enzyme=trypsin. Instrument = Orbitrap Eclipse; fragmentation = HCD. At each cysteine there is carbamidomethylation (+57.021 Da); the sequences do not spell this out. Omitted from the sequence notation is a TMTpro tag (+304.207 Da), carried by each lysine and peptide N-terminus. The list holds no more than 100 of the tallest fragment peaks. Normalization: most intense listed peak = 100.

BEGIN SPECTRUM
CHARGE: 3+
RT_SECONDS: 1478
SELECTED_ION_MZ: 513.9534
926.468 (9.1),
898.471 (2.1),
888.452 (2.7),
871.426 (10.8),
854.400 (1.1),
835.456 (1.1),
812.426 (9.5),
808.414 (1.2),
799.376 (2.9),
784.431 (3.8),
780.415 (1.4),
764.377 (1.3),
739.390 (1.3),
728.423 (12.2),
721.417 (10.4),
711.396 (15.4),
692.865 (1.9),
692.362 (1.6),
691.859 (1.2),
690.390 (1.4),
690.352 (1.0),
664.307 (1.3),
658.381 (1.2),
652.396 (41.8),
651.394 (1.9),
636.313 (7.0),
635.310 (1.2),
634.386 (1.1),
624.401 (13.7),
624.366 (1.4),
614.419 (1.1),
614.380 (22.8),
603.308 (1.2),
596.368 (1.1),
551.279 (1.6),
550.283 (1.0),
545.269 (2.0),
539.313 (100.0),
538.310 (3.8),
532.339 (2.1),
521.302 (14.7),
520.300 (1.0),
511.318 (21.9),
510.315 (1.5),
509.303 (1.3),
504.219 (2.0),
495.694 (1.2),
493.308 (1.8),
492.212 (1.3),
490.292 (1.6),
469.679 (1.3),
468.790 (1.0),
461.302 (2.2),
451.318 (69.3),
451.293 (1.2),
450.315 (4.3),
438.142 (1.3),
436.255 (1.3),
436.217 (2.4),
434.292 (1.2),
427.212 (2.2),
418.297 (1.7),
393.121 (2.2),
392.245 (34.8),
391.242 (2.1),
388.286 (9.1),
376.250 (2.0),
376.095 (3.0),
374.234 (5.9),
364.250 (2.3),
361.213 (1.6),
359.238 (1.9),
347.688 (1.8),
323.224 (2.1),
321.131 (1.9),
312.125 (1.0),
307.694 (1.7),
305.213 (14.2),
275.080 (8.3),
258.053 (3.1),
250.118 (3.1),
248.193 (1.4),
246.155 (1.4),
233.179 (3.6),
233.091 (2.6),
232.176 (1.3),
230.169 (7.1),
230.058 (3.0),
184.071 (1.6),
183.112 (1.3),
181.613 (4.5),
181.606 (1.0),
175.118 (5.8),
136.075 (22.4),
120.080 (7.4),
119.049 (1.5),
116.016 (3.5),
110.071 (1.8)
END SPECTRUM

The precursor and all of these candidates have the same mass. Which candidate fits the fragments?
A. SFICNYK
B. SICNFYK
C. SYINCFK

A, namely SFICNYK.

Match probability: 99%
Annotated peaks:
m/z 120.08: imm F
m/z 136.08: imm Y
m/z 275.08: int(CN)
m/z 305.21: intact tag
m/z 307.69: y2 2+
m/z 364.25: a1
m/z 392.25: b1
m/z 434.29: y1-NH3
m/z 436.22: y4-NH3 2+
m/z 438.14: int(CNY)
m/z 451.32: y1
m/z 511.32: a2
m/z 521.30: b2-H2O
m/z 539.31: b2
m/z 596.37: y2-H2O
m/z 614.38: y2
m/z 624.40: a3
m/z 634.39: b3-H2O
m/z 652.40: b3
m/z 711.40: y3-NH3
m/z 728.42: y3
m/z 784.43: a4
m/z 812.43: b4
m/z 871.43: y4-NH3
m/z 888.45: y4
m/z 898.47: a5
m/z 926.47: b5